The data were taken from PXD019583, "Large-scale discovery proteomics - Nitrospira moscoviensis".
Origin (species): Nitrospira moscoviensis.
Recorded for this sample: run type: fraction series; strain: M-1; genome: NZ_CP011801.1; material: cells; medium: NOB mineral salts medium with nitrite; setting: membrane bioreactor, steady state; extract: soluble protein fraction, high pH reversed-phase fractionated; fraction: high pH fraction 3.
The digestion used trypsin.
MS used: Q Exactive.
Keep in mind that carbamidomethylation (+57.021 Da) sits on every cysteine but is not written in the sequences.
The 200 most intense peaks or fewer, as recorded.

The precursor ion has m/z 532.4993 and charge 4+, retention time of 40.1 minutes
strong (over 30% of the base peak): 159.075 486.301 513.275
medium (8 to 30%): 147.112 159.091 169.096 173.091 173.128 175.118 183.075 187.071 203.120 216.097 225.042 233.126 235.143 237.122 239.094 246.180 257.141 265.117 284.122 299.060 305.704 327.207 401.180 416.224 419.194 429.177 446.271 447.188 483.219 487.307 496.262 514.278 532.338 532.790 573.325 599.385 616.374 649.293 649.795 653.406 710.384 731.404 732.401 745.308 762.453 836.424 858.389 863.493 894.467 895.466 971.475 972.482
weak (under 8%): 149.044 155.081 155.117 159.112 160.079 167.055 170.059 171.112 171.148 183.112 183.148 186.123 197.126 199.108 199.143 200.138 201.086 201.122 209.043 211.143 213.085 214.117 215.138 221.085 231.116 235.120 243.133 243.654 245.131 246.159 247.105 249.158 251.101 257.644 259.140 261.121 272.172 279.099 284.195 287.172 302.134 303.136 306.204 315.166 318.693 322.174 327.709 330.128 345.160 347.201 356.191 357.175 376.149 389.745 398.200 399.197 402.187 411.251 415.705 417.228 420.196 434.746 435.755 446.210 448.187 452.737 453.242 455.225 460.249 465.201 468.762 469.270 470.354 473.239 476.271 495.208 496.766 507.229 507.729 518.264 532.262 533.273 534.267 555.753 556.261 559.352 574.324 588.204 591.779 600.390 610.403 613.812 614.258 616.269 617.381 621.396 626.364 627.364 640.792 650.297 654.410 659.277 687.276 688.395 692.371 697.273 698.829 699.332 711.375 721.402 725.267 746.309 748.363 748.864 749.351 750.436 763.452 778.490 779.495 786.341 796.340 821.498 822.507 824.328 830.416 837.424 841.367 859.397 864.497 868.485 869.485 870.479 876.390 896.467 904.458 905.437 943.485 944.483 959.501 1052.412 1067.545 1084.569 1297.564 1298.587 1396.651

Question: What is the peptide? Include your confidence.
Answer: GETGGVMVVDDYGHHPTEVK 99%

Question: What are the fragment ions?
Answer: y(1)+ 147.11; y(2)+ 246.18; y(4)+ 476.27; y(5)+ 573.33; y(6)+ 710.38; y(8)+ 904.46; y(8)++ 452.74; y(9)++ 534.27; y(10)++ 591.78; y(11)+ 1297.56; y(11)++ 649.29; y(12)+ 1396.65; y(12)++ 698.83; y(13)++ 748.36; b(2)+ 187.07; b(9)+ 830.42; y(6)-H2O+ 692.37; y(7)-NH3++ 415.71; b(6)-H2O+ 483.22; b(7)-H2O+ 614.26; a(2)+ 159.08; a(2)+ isotope 160.08; y(8)++ isotope 453.24; y(5)+ isotope 574.32; y(11)++ isotope 649.80; y(11)++ 2nd isotope 650.30; y(12)++ isotope 699.33; y(13)++ isotope 748.86